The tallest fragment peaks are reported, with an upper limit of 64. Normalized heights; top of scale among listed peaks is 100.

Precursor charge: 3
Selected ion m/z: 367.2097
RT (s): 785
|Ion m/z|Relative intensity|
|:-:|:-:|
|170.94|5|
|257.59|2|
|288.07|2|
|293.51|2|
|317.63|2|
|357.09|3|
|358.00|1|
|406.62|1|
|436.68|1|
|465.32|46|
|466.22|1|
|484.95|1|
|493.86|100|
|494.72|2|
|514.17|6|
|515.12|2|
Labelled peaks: none made
Match: unassigned

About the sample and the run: Recorded for this sample: organism: Homo sapiens; material: blood serum; extract: polymeric IgA1 fraction. The sample was digested using trypsin. Instrument for these spectra: LTQ Orbitrap Velos. Fragments were measured at unit resolution, so match them within 0.5 m/z.